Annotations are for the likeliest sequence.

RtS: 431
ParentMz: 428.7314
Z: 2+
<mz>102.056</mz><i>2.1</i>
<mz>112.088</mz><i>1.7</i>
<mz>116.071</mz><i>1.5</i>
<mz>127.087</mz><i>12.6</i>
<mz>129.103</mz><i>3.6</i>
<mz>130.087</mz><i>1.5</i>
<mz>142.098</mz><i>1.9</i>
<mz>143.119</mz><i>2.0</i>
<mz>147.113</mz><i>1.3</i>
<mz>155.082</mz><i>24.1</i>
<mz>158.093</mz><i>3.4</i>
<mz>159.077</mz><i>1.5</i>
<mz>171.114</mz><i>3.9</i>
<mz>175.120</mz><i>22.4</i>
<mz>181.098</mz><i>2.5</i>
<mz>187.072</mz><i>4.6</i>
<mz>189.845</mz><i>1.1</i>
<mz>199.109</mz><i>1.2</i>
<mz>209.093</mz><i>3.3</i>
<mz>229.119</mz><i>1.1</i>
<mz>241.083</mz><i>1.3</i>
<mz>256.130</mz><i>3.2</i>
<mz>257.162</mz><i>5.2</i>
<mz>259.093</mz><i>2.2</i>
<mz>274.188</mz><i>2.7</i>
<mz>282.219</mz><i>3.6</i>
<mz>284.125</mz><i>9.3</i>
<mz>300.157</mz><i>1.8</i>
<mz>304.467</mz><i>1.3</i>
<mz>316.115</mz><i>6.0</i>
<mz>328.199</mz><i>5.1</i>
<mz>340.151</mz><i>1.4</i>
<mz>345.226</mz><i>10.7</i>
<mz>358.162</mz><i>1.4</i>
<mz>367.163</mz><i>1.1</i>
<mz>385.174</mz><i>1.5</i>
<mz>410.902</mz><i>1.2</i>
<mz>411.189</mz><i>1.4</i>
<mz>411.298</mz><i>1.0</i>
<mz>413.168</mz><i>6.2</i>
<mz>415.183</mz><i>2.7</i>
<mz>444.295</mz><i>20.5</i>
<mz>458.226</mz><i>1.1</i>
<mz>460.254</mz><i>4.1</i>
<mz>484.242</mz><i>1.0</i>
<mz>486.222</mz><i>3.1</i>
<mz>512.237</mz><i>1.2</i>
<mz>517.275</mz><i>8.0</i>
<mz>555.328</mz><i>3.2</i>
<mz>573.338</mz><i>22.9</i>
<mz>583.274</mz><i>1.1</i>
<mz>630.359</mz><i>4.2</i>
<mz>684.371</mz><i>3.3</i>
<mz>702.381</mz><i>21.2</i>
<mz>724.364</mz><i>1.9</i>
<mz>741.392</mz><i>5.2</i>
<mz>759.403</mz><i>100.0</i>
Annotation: {"175.120": "y1 +R", "274.188": "y2 +V", "345.226": "y3 +A", "444.295": "y4 +V", "573.338": "y5 +E", "702.381": "y6 +E", "759.403": "y7 +G", "155.082": "b2 +PG", "284.125": "b3 +E", "413.168": "b4 +E", "512.237": "b5 +V", "583.274": "b6 +A", "158.093": "y1-NH3", "257.162": "y2-NH3", "328.199": "y3-NH3", "555.328": "y5-H2O", "684.371": "y6-H2O", "741.392": "y7-H2O", "127.087": "a2", "256.130": "a3", "385.174": "a4", "484.242": "a5", "143.119": "int. VA-CO", "159.077": "int. GE-CO", "171.114": "int. VA", "187.072": "int. GE", "229.119": "int. EV", "241.083": "int. EE-H2O", "259.093": "int. EE", "300.157": "int. EVA", "316.115": "int. GEE", "340.151": "int. EEV-H2O", "358.162": "int. EEV", "415.183": "int. GEEV", "102.056": "Imm-E", "112.088": "Imm-R-NH3"}
Putative peptide: PGEEVAVR
Conf.: 99%
Other candidates: none
Modified residues: none; Formula: C36H61N11O13; Monoisotopic mass: 855.4450 Da; Error: +3.8 ppm; Backbone bonds with an ion: 7 of 7; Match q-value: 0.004; From protein: 30S ribosomal protein S4 (rpsD, A0ACC7S7S7); Species: Dolichospermum flos-aquae; Residues whose order the peaks leave open: none

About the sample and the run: Origin (species): Dolichospermum flos-aquae 04-10. Recorded for this sample: material: purified gas vesicles; treatment: cross-linker DSSO. Protease for the digest: trypsin. Which instrument and fragmentation? Q Exactive HF and HCD.